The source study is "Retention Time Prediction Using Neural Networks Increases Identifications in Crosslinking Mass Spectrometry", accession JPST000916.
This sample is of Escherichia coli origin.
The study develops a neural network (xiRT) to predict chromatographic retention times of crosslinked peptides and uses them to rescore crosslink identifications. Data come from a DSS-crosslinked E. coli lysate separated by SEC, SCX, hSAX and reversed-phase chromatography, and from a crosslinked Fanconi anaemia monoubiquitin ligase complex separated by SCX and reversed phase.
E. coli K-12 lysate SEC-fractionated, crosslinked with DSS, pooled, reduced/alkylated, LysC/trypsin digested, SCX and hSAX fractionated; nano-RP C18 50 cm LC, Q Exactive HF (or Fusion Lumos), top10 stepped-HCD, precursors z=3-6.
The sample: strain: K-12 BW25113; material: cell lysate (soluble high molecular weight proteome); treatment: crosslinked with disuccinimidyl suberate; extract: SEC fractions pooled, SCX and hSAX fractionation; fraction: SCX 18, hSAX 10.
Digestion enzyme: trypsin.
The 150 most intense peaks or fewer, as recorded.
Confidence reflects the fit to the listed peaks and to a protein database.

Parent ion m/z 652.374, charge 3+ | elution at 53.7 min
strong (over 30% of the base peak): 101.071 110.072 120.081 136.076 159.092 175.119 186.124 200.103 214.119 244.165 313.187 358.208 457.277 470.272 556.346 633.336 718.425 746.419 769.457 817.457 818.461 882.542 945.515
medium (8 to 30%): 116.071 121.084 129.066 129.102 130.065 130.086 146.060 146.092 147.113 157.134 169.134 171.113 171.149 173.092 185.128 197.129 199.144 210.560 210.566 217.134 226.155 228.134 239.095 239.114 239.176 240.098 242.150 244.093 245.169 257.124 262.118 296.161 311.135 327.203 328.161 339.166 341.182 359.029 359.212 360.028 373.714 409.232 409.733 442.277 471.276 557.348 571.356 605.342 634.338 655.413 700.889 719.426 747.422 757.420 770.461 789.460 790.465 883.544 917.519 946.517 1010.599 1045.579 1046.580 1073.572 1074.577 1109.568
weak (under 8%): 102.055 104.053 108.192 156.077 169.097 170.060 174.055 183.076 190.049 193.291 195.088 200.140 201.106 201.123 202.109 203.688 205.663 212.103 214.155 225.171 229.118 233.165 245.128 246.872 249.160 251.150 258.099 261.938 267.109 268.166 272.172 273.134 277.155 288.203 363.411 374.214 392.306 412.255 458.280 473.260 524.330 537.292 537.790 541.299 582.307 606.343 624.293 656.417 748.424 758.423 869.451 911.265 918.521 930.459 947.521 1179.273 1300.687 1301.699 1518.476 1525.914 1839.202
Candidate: RLAEYIAQQLNVVVNPK
Reliability: confident, 99%
Molecular formula: C88H147N25O25
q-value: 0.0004
Observed mass: 1954.100 Da
Residues whose order the peaks leave open: R1-E4
Marked peaks: y1 (147.113), y2 (244.165), y3 (358.208), y4 (457.277), y5 (556.346), y6 (655.413), y7 (769.457), y8 (882.542), y9 (1010.599), b4 (470.272), b5 (633.336), b6 (746.419), b6++ (373.714), b7 (817.457), b7++ (409.232), b8 (945.515), b8++ (473.260), b9 (1073.572), b9++ (537.292), y1-H2O (129.102), y1-NH3 (130.086), y2-H2O (226.155), y3-NH3 (341.182), a4 (442.277), a5 (605.342), a6 (718.425), a7 (789.460), a8 (917.519), a9 (1045.579), internal LA-CO (157.134), internal VV-CO (171.149), internal LA (185.128), internal NV-CO (186.124), internal VV (199.144), internal AQ (200.103), internal LN-CO (200.140), internal NP (212.103), internal NV (214.119), internal QL-CO (214.155), internal LN (228.134), internal QL (242.150), internal YI-CO (249.160), internal QQ (257.124), internal YI (277.155), internal IAQ (313.187), internal LNV (327.203), internal AQQ (328.161), internal NVVV (412.255), imm. Q (101.071), imm. E (102.055), imm. Y (136.076), internal AQ iso1 (201.106), y2 iso1 (245.169), y3 iso1 (359.212), b6++ iso1 (374.214), b7++ iso1 (409.733), y4 iso1 (458.280), b4 iso1 (471.276), b9++ iso1 (537.790), y5 iso1 (557.348), a5 iso1 (606.343), b5 iso1 (634.338), y6 iso1 (656.417), a6 iso1 (719.426), b6 iso1 (747.422), b6 iso2 (748.424), y7 iso1 (770.461), a7 iso1 (790.465), b7 iso1 (818.461), y8 iso1 (883.544), a8 iso1 (918.521), b8 iso1 (946.517), b8 iso2 (947.521), a9 iso1 (1046.580), b9 iso1 (1074.577)